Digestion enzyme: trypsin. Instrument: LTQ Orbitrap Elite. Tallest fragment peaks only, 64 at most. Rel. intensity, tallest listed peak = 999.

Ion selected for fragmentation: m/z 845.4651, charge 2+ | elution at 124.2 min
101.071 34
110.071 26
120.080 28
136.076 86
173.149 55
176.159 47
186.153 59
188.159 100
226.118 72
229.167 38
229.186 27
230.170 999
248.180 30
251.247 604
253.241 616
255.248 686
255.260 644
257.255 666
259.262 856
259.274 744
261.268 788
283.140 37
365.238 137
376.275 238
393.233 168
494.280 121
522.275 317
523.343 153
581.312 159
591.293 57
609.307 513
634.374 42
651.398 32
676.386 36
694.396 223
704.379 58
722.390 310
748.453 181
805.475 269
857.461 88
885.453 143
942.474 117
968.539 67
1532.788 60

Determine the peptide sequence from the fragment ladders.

For the precursor at m/z 845.4651 in charge state 2+, the neutral mass is 1688.916 Da.

y ladder (C-terminus first), start = water + proton (19.018):
y1 376.275: +357.257 = K(+229.16)
y2 523.343: +147.068 = F
y3 651.398: +128.055 = Q
y4 748.453: +97.055 = P
y5 805.475: +57.022 = G
y6 968.539: +163.064 = Y
Last y -> MH+ (whole peptide): 721.38 = an open gap

b ions in order from the N-terminus, measured from a proton (1.007):
b1 393.233: +392.226 = Y with the terminal +229.16
b2 522.275: +129.042 = E
b3 609.307: +87.032 = S
b4 722.390: +113.083 = L/I
b5 885.453: +163.063 = Y
b6 942.474: +57.021 = G

The peptide [+229.1629]-YESLYGPQFK[+229.1629] is the match, with a theoretical mass of 1688.918 Da. These steps cannot tell L from I.

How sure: 99%
Fragment ions: y1+ at 376.275; y2+ at 523.343; y3+ at 651.398; y4+ at 748.453; y5+ at 805.475; y6+ at 968.539; b1+ at 393.233; b2+ at 522.275; b3+ at 609.307; b4+ at 722.390; b5+ at 885.453; b6+ at 942.474; y3-NH3+ at 634.374; b3-H2O+ at 591.293; b4-H2O+ at 704.379; a1+ at 365.238; a2+ at 494.280; a3+ at 581.312; a4+ at 694.396; a5+ at 857.461; int(GPQ) at 283.140; imm. Q at 101.071; imm. F at 120.080; imm. Y at 136.076; intact tag at 230.170